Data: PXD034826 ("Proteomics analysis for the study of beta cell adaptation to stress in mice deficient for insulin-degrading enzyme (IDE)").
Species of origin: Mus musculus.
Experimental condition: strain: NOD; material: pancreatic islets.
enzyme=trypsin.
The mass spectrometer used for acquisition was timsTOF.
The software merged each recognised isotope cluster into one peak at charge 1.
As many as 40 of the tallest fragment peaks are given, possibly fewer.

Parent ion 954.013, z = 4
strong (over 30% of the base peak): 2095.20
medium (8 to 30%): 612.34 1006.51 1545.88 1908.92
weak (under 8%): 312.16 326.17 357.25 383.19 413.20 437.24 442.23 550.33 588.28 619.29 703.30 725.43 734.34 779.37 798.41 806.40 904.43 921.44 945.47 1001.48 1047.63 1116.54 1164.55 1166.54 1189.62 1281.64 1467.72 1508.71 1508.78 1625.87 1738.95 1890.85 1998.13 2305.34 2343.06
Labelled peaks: 357.25 -> y(3), 1545.88 -> y(14), 1998.13 -> y(18), 2095.20 -> y(19), 2305.34 -> y(21), 806.40 -> b(8), 921.44 -> b(9), 1508.71 -> b(15), 326.17 -> internal-LDP, 437.24 -> internal-PPLQ[Deamidated], 550.33 -> internal-PPLQ[Deamidated]I, 588.28 -> internal-PFGTGQ
Match: LSSSFGNLDPFGTGQPLPPLQ[Deamidated]IPQQSAQHSIVLPLK
Confidence in the match: 0.50
Alternative assignments: LSSSFGNLDPFGTGQPLPPLQIPQQSAQHSIVLPLK via the M+1 peak, 0.05; something unlisted, 0.45